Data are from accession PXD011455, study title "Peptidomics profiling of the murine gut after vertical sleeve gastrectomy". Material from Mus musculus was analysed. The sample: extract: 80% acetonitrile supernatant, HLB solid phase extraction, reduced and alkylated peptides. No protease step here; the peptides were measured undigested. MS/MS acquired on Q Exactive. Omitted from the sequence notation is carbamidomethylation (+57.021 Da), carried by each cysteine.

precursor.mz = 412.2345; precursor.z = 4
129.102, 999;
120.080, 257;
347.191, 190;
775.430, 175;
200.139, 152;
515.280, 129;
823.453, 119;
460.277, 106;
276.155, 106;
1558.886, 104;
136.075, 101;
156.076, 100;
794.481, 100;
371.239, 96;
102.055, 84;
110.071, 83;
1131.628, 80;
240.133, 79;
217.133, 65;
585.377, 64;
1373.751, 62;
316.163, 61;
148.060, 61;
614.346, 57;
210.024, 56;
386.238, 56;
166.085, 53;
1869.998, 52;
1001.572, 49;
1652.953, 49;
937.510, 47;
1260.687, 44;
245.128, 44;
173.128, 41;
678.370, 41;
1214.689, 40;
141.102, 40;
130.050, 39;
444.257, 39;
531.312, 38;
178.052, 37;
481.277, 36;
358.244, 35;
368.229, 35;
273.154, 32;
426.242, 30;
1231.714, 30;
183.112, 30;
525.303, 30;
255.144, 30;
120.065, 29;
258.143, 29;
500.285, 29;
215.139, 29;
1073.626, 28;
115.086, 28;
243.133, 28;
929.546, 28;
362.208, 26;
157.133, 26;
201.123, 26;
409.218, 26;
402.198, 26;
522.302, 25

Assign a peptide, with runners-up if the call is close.
SGKIEVEKPFAIAKE (99%)

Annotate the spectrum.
[(148.060, "y1"), (276.155, "y2"), (347.191, "y3"), (460.277, "y4"), (531.312, "y5"), (678.370, "y6"), (775.430, "y7"), (1131.628, "y10"), (1260.687, "y11"), (1373.751, "y12"), (1558.886, "y14"), (273.154, "b3"), (386.238, "b4"), (515.280, "b5"), (258.143, "b5++"), (614.346, "b6"), (500.285, "b14+++"), (130.050, "y1-H2O"), (255.144, "b3-H2O"), (368.229, "b4-H2O"), (358.244, "a4"), (823.453, "parent++"), (316.163, "internal-PFA"), (444.257, "internal-KPFA"), (102.055, "imm. E"), (120.080, "imm. F")]

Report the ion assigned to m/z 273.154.
The peak at m/z 273.154 comes from b3, that is, the first 3 residues (SGK), charge 1+.